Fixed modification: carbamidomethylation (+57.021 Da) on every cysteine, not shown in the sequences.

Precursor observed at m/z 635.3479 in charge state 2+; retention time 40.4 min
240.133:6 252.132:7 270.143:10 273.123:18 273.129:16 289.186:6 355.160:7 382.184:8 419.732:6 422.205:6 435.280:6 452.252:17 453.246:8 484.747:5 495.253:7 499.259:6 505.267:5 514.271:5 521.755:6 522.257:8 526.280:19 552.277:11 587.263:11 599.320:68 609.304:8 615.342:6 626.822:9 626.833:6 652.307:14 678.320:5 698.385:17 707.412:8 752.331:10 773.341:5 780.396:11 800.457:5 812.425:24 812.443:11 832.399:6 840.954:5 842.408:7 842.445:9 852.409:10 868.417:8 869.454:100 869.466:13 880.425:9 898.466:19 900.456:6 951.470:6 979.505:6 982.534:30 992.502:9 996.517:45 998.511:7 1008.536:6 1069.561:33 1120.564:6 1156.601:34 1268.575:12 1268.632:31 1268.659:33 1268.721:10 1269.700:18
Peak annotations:
b3-H2O: 270.143
y3: 289.186
y4: 452.252
y10-H2O^2: 526.280
y5: 599.320
precursor-NH3^2: 626.833
y6: 698.385
y7: 812.425
y8-NH3: 852.409
y8: 869.454
y9: 982.534
y10: 1069.561
y11: 1156.601
Leading candidate: ISSIGNVFYAAK
Probability correct: 0.99
Error: +3.7 ppm; Intensity explained: 42%; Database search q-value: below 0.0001; Neutral mass: 1268.681 Da

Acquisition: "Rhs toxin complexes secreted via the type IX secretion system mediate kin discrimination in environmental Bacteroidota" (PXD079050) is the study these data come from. Sample from Chryseobacterium nematophagum. Sample conditions: material: culture supernatant (secreted proteins); genotype: wild type; time: overnight culture; extract: TCA precipitation. Digested with trypsin. The measurements were made on timsTOF HT.